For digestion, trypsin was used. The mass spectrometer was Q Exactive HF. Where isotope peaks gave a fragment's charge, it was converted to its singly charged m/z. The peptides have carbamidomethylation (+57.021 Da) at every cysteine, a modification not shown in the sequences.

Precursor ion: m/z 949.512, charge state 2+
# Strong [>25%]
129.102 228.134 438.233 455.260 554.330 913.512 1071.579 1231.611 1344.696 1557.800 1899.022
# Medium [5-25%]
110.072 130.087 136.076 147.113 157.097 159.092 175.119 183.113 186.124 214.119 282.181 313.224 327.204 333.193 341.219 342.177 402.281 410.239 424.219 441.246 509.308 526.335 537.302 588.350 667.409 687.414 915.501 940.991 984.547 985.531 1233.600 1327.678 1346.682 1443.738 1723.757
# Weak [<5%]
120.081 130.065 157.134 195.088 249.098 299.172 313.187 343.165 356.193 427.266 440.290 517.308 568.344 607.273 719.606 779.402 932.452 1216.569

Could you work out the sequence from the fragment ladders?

Taking the precursor at m/z 949.512 with its charge of 2+, we get a neutral mass of 1897.009 Da.

y ions in order from the C-terminus, measured from water plus a proton (19.018):
y1 147.113: +128.095 = K
y3 402.281: +255.168 = possibly R + V
y4 517.308: +115.027 = D
y5 588.350: +71.042 = A
y6 687.414: +99.064 = V
y8 913.512: +226.098 = possibly E + P
y9 984.547: +71.035 = A
y10 1071.579: +87.032 = S
y11 1231.611: +160.032 = C(+57.02)
y12 1344.696: +113.085 = L/I
y14 1557.800: +213.104 = possibly G + R, or N + V
Delta mass, final y ion to intact peptide (MH+): 340.22 = residues left unassigned

b ions: N-terminus first, starting mass one proton (1.007):
b ion 157.097: +156.090 = possibly R, or G + V
b ion 228.134: +71.037 = A
b ion 341.219: +113.085 = L/I
b ion 455.260: +114.041 = N
b ion 554.330: +99.070 = V
b ion 667.409: +113.079 = L/I

Together the steps give (156.090 Da)ALNVLCSA(226.098 Da)VAD(255.168 Da)K, with each open stretch written as its mass. L stands for leucine or isoleucine, which have the same mass.

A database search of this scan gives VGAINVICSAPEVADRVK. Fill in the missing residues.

Gap 156.090 -> VG (156.090)
Gap 226.098 -> PE (226.095)
Gap 255.168 -> RV (255.170)
Total: 1897.009 Da calculated, 1897.009 Da from the precursor.

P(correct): 99%
Assigned peaks: 1344.696: y12; 1231.611: y11; 913.512: y8; 228.134: b3; 1071.579: y10; 438.233: b5-NH3; 1557.800: y14; 455.260: b5; 554.330: b6; 129.102: a2; 402.281: y3; 313.224: a4; 984.547: y9; 588.350: y5; 537.302: b6-NH3; 327.204: internal INV; 147.113: y1; 157.097: b2; 214.119: internal NV; 341.219: b4; 940.991: prec-NH3++; 526.335: a6; 687.414: y6; 130.087: y1-NH3; 186.124: internal NV-CO; 667.409: b7; 1327.678: y12-NH3; 299.172: internal AIN; 779.402: y14++; 517.308: y4; 427.266: a5; 440.290: internal INVI; 356.193: internal GAIN